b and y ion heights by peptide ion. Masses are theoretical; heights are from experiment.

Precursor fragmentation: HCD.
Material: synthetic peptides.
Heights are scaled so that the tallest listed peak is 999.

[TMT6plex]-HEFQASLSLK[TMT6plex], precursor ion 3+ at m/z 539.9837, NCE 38
248.639/80 "b2++"
322.174/180 "b3++"
367.229/240 "b1"
376.276/789 "y1"
386.203/819 "b4++"
421.722/250 "b5++"
465.238/70 "b6++"
489.360/470 "y2"
496.272/519 "b2"
576.392/999 "y3"
643.340/509 "b3"
689.476/210 "y4"
771.399/200 "b4"
776.508/170 "y5"
842.436/90 "b5"
847.545/90 "y6"
929.468/50 "b6"

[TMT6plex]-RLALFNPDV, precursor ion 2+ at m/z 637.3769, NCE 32
233.113/30 "y2"
330.166/460 "y3"
342.242/30 "b4++"
386.271/30 "b1"
415.776/80 "b5++"
444.209/50 "y4"
472.798/420 "b6++"
499.355/10 "b2"
521.324/150 "b7++"
570.393/20 "b3"
578.837/999 "b8++"
683.477/60 "b4"
830.545/100 "b5"
944.588/380 "b6"
1156.668/10 "b8"

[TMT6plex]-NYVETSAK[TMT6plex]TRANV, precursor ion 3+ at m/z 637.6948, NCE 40
118.086/26 "y1"
232.129/53 "y2"
344.213/841 "b1"
459.267/105 "y4"
494.809/79 "y7++"
507.276/999 "b2"
538.325/79 "y8++"
560.315/158 "y5"
588.849/447 "y9++"
606.345/762 "b3"
653.370/263 "y10++"
676.385/342 "b8++"
702.904/184 "y11++"
726.909/184 "b9++"
735.387/710 "b4"
784.436/315 "y12++"
836.435/105 "b5"
917.573/53 "y6"
923.467/79 "b6"
988.610/79 "y7"
994.504/53 "b7"
1075.642/105 "y8"
1176.690/105 "y9"
1305.732/184 "y10"
1404.801/53 "y11"

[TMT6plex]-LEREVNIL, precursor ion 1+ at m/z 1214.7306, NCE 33
343.254/269 "b1"
472.297/408 "b2"
628.398/548 "b3"
743.441/999 "y6"
757.441/354 "b4"
856.509/226 "b5"
872.484/140 "y7"
970.552/473 "b6"
1083.636/440 "b7"

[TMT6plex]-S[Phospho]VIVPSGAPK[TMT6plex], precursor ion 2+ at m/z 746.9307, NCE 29
376.276/280 "y1"
393.240/20 "y6++"
397.169/170 "b1"
473.328/480 "y2"
496.237/20 "b2"
544.366/40 "y3"
601.387/60 "y4"
609.321/190 "b3"
688.419/70 "y5"
708.389/500 "b4"
785.472/999 "y6"
884.540/170 "y7"
997.624/90 "y8"
1020.533/40 "b8"
1096.693/50 "y9"
1117.586/90 "b9"

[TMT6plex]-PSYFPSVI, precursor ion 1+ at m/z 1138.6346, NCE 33
414.255/320 "b2"
415.255/50 "y4"
562.324/30 "y5"
577.318/829 "b3"
724.387/999 "b4"
821.440/30 "b5"
908.472/180 "b6"
1007.540/120 "b7"

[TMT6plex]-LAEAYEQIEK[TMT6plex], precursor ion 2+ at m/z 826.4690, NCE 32
343.254/849 "b1"
376.276/889 "y1"
414.291/539 "b2"
505.318/669 "y2"
543.334/999 "b3"
614.371/779 "b4"
618.402/420 "y3"
746.461/430 "y4"
777.434/470 "b5"
875.504/430 "y5"
906.477/599 "b6"
1034.536/629 "b7"
1038.567/400 "y6"
1109.604/460 "y7"
1147.620/290 "b8"
1238.647/270 "y8"
1276.662/280 "b9"
1309.684/509 "y9"

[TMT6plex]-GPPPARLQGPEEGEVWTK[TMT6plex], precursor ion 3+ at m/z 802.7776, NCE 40
287.192/659 "b1"
376.276/999 "y1"
384.244/280 "b2"
403.248/100 "b6++"
477.323/460 "y2"
523.819/80 "b8++"
552.330/90 "b9++"
649.387/130 "b5"
663.403/529 "y3"
665.377/140 "b11++"
729.899/90 "b12++"
762.471/220 "y4"
822.931/470 "b14++"
872.465/180 "b15++"
891.514/80 "y5"
948.535/200 "y6"
963.518/100 "y15++"
965.505/80 "b16++"
1012.044/70 "y16++"
1046.631/60 "b8"
1060.571/140 "y17++"
1077.578/100 "y7"
1303.673/100 "y9"
1360.695/100 "y10"
1458.790/60 "b12"
1644.854/100 "b14"

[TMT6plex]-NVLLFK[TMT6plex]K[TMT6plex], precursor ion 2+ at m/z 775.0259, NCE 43
344.213/999 "b1"
376.276/350 "y1"
443.282/729 "b2"
497.347/30 "y4++"
553.889/20 "y5++"
556.366/649 "b3"
587.392/20 "b6++"
603.423/30 "y6++"
669.450/370 "b4"
733.534/180 "y2"
816.518/90 "b5"
880.602/180 "y3"
993.686/120 "y4"
1106.770/80 "y5"
1173.776/30 "b6"
1205.839/30 "y6"

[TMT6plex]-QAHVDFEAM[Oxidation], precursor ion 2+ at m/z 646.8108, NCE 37
166.053/220 "y1"
237.090/150 "y2"
333.200/70 "b4++"
358.229/120 "b1"
390.714/999 "b5++"
429.266/270 "b2"
464.248/120 "b6++"
528.769/110 "b7++"
564.288/20 "b8++"
566.325/470 "b3"
665.393/110 "b4"
780.420/280 "b5"
927.489/50 "b6"
1056.531/60 "b7"
1127.568/10 "b8"

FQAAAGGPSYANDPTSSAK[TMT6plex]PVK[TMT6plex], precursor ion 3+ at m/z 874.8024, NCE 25
276.134/270 "b2"
347.171/270 "b3"
376.276/70 "y1"
418.208/170 "b4"
489.246/170 "b5"
546.267/70 "b6"
572.397/130 "y3"
603.289/110 "b7"
686.932/330 "y9++"
744.445/90 "y10++"
801.467/90 "y11++"
836.985/370 "y12++"
918.517/160 "y13++"
950.437/50 "b10"
1010.559/689 "y15++"
1039.070/460 "y16++"
1067.581/999 "y17++"
1103.099/500 "y18++"
1138.618/280 "y19++"
1174.137/260 "y20++"
1250.544/50 "b13"
1372.856/40 "y9"